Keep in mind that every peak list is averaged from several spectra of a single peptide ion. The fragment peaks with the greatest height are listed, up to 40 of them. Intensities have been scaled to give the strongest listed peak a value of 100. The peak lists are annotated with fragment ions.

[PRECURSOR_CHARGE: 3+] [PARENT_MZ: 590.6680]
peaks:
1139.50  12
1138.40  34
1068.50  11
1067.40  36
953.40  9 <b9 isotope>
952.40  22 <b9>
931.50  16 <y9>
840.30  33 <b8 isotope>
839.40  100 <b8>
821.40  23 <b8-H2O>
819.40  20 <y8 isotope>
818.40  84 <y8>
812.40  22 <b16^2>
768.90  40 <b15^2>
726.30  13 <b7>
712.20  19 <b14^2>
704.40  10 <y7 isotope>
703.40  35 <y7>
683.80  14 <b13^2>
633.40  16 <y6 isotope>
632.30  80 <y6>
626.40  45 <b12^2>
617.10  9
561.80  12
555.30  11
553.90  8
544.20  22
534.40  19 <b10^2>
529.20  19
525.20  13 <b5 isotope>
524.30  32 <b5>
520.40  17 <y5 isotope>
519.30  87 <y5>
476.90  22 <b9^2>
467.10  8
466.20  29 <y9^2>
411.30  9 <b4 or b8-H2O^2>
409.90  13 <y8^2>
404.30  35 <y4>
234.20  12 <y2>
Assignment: LPTVIDSIIDAIDGISK (secure, 99%)
Modified residues: none
Elemental formula: C79H136N18O27
Theoretical neutral mass: 1768.9822 Da
Backbone bonds with an ion: 11 of 16
Stretches of unproven order: L1-I5, D6-S7

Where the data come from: Sample species: Schizosaccharomyces pombe. Note that fragmentation was by CID. Fragment tolerance: 0.5 m/z.